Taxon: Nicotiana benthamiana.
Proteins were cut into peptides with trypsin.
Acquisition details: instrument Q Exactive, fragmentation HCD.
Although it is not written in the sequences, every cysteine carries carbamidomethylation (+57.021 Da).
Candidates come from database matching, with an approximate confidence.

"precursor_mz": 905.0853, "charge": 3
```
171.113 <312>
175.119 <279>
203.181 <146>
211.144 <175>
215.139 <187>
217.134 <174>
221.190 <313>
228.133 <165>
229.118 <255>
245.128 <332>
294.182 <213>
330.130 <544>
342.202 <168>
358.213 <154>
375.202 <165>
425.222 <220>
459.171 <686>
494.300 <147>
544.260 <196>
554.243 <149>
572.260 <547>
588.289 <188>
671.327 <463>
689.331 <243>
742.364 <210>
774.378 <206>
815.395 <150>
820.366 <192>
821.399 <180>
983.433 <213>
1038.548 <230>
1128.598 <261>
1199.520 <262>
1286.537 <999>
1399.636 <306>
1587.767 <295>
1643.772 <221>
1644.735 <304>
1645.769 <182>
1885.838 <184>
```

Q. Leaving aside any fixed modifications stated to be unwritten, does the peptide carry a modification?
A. None.

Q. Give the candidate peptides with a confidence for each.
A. DDVELVAVNDPFISTDYMTYMFK (99%)

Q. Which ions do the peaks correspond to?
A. internal VA (171.113) | internal PF-CO (217.134) | internal VE (229.118) | internal PF (245.128) | y2 (294.182) | b3 (330.130) | internal VEL (342.202) | internal PFI (358.213) | y3 (425.222) | b4 (459.171) | a5 (544.260) | b5-H2O (554.243) | b5 (572.260) | y4 (588.289) | b6 (671.327) | y5 (689.331) | b7 (742.364) | y6 (820.366) | y7 (983.433) | y9 (1199.520) | y10 (1286.537) | y11 (1399.636) | y13 (1643.772)

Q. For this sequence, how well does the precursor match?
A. The calculated m/z comes out at 905.0852, for an error of +0.1 ppm.

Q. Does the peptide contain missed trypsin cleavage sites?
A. No missed sites.

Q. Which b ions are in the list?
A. b3, b4, b5, b6 and b7.

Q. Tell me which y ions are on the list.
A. y2, y3, y4, y5, y6, y7, y9, y10, y11 and y13.